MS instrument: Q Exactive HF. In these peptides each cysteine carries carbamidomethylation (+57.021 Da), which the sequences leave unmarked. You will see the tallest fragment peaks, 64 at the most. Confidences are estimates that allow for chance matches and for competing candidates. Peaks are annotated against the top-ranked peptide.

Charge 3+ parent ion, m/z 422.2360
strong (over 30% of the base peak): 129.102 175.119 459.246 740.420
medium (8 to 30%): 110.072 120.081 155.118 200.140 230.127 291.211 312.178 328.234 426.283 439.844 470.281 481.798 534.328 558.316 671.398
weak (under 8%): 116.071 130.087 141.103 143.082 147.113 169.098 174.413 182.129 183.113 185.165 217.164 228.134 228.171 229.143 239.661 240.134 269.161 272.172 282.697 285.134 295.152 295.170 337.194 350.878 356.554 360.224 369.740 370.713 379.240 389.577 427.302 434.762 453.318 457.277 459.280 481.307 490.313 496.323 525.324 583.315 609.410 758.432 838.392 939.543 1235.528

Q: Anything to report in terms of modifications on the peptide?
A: Yes, specifically phosphorylation on S5.

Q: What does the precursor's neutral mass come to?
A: The neutral mass is 1263.686 Da, from (m/z − 1.00728) × 3.

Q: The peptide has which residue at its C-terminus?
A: R (arginine).

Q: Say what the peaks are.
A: y1 +R 175.119; y2 +H 312.178; y3 +F 459.246; y3(2+) 230.127; y4 +V 558.316; y5 +I 671.398; y6 +S[+79.9663] 838.392; y9(2+) +KAK 583.315; b2 +VK 228.171; b4 +AK 427.302; y2-NH3 295.152; y6-H3PO4 740.420; y6-H3PO4(2+) 370.713; y7-H3PO4(2+) 434.762; y8-H3PO4 939.543; y8-H3PO4(2+) 470.281; y9-H3PO4(2+) 534.328; b3-H2O(2+) 141.103; b5-H3PO4 496.323; b6-H3PO4 609.410; p-H3PO4(3+) 389.577; int. KA 200.140; int. FH 285.134; int. KAK 328.234; int. IVF 360.224; imm(H) 110.072; imm(F) 120.081

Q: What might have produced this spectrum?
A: VKAKS[+79.9663]IVFHR
Est. probability: 0.99
Other candidates: none

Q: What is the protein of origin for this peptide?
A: GTP-binding nuclear protein Ran (RAN, P62826), residues 131 to 140.

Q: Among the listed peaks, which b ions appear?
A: b2 and b4.

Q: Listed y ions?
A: y1, y2, y3, y4, y5, y6 and y9.